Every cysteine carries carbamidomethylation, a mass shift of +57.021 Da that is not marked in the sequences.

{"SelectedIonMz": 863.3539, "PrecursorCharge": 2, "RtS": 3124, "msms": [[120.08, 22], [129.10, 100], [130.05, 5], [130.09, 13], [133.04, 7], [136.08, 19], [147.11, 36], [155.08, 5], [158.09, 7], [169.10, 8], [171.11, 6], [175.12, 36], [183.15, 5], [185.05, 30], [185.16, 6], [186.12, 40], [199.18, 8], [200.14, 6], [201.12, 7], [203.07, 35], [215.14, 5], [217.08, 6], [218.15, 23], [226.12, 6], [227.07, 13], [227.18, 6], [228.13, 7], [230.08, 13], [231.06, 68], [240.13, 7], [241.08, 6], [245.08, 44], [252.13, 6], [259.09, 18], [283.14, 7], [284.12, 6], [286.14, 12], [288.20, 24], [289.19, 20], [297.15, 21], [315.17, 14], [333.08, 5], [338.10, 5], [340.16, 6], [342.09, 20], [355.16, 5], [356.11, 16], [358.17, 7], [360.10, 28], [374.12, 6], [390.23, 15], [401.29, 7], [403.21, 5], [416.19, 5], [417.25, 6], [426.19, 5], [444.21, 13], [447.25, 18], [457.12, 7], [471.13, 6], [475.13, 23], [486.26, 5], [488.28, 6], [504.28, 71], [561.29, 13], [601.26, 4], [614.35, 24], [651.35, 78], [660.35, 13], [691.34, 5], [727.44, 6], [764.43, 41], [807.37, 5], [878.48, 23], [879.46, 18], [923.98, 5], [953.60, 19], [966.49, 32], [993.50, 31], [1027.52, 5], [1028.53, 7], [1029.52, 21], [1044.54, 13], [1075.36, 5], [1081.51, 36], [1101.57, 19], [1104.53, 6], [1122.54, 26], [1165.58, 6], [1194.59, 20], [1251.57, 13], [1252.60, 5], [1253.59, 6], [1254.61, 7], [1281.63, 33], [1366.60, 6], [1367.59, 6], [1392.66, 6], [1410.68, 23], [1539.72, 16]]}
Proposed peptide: DDEDEEDNLFGGTAAK
Probability correct: 99%
Elemental formula: C70H104N18O33
Error: -4.7 ppm
Matched intensity: 47%
Bonds covered: 14 of 15
Precursor neutral mass: 1724.693 Da
Marked peaks: 147.11 y1; 218.15 y2; 289.19 y3; 390.23 y4; 447.25 y5; 504.28 y6; 651.35 y7; 764.43 y8; 878.48 y9; 993.50 y10; 1122.54 y11; 1251.57 y12; 1366.60 y13; 231.06 b2; 360.10 b3; 475.13 b4; 1075.36 b9; 129.10 y1-18; 130.09 y1-17; 200.14 y2-18; 201.12 y2-17; 486.26 y6-18; 1104.53 y11-18; 342.09 b3-18; 457.12 b4-18; 203.07 a2; 356.11 int. EDE-18; 374.12 int. EDE; 120.08 F immonium

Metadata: The sample was obtained from Homo sapiens. Note that fragmentation was by HCD.